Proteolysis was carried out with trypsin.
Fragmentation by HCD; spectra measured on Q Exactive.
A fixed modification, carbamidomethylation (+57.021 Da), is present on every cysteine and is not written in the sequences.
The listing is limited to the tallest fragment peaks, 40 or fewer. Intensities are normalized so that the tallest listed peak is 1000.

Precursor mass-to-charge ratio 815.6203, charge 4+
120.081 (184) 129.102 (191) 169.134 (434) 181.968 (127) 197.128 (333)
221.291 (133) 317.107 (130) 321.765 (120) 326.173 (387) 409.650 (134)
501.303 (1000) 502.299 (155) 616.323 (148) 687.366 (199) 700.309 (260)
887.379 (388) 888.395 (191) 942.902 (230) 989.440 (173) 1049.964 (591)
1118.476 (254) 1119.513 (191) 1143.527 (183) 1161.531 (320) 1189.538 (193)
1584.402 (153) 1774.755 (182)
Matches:
#1 KTQTEVGSGDGTPVEPESAAEAEEEDDPKEK	90%
Mods: none; Chemical formula: C133H211N35O60; Mass error: -0.4 ppm; Intensity explained: 72%; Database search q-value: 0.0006; Order taken from the database: K1-V6, G7-T12, P13-E15, P16-E21, E24-D26, P28-K31
Ion assignments:
120.081 (184)[?] 129.102 (191)[y(1)-H2O] 169.134 (434)[int(PV-CO)] 181.968 (127)[?] 197.128 (333)[int(PV)]
221.291 (133)[?] 317.107 (130)[int(GSGD)] 321.765 (120)[?] 326.173 (387)[?] 409.650 (134)[?]
501.303 (1000)[y(4)] 502.299 (155)[?] 616.323 (148)[y(5)] 687.366 (199)[b(6)] 700.309 (260)[y(19)+++]
887.379 (388)[y(16)++] 888.395 (191)[?] 942.902 (230)[y(17)-H2O++] 989.440 (173)[y(8)] 1049.964 (591)[y(19)++]
1118.476 (254)[y(9)] 1119.513 (191)[?] 1143.527 (183)[b(12)-H2O] 1161.531 (320)[b(12)] 1189.538 (193)[y(10)]
1584.402 (153)[?] 1774.755 (182)[?]